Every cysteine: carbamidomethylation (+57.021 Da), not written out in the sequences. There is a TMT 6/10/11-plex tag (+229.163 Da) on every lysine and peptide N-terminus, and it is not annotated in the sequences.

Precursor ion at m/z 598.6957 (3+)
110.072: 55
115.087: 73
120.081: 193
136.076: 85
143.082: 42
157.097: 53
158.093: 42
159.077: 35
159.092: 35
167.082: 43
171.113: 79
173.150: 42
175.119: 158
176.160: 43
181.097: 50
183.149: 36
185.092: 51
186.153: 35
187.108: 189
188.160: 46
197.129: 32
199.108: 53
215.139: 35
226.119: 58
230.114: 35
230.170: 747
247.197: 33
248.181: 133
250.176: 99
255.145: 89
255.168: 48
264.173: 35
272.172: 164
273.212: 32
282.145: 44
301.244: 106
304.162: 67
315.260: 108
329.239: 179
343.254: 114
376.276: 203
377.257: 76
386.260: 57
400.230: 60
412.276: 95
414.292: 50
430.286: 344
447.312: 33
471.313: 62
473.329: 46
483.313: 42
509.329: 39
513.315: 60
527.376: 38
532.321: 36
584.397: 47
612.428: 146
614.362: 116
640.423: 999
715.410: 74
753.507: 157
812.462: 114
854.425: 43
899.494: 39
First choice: VTPLIAASPTTLQPR [confident]
Modifications: only the fixed ones; Formula: C78[13C]4H141N20[15N]O23; Theoretical neutral mass: 1793.0614 Da; Intensity explained: 66%; From protein: Biotin carboxylation domain-containing protein (EHUX00137_LOCUS17360, A0A7S3SAR7); Location: 127-141; Stretches of unproven order: P3-L4
Annotation: 115.087 is int(AA-CO); 143.082 is int(AA); 157.097 is int(SP-CO); 158.093 is y1-NH3; 159.077 is int(AS); 167.082 is int(SP-H2O); 171.113 is int(TP-CO); 175.119 is y1; 181.097 is int(TP-H2O); 185.092 is int(SP); 197.129 is int(TL-H2O); 199.108 is int(TP); 215.139 is int(TL); 226.119 is int(QP); 230.114 is int(AAS); 230.170 is cleaved tag; 255.145 is y2-NH3; 272.172 is y2; 301.244 is a1; 329.239 is b1; 400.230 is y3; 412.276 is b2-H2O; 430.286 is b2; 509.329 is b3-H2O; 513.315 is y4; 612.428 is a4; 614.362 is y5; 640.423 is b4; 715.410 is y6; 753.507 is b5; 812.462 is y7; 899.494 is y8

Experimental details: The biological material was derived from Emiliania huxleyi. The enzyme used for digestion was trypsin. Fragmentation: HCD; instrument: Q Exactive HF.